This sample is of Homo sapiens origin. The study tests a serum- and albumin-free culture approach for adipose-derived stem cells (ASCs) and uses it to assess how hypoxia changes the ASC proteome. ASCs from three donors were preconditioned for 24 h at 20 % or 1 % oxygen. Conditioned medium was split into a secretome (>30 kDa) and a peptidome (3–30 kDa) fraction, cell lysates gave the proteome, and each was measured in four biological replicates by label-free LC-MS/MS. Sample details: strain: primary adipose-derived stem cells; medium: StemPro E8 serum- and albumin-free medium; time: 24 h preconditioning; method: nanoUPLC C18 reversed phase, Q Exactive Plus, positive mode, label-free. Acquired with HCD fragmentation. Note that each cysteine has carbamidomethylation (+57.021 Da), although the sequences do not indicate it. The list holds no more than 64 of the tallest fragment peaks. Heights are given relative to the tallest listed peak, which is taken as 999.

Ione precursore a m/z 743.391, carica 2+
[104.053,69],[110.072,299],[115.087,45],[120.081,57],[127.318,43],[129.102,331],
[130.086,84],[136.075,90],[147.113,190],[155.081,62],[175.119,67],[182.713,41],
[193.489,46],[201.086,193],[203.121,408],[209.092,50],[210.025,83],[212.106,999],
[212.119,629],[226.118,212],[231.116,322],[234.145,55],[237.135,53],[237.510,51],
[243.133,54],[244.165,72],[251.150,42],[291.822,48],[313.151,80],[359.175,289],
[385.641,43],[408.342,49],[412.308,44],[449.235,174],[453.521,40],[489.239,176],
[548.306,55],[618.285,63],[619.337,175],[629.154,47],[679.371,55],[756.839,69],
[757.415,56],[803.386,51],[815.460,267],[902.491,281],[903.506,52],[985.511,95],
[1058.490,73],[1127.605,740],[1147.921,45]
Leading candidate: MVQPQSPVAVSQSK
Confidence: almost certain, 99%
Modifications: none; Molecular formula: C63H108N18O21S; Calculated monoisotopic mass: 1484.7657 Da; Bonds covered: 9 of 13; Source protein: Fibronectin (FN1, P02751); Protein's organism: Homo sapiens; Stretches of unproven order: M1-V2, P4-Q5, P7-V8, S11-Q12
Peak assignments:
1127.605 → y11
203.121 → a2
129.102 → y1-H2O
231.116 → b2
359.175 → b3
902.491 → y9
815.460 → y8
226.118 → internal-QP
147.113 → y1
619.337 → y6
449.235 → y4
130.086 → y1-NH3
313.151 → internal-PQS
104.053 → imm(M)
234.145 → y2
548.306 → y5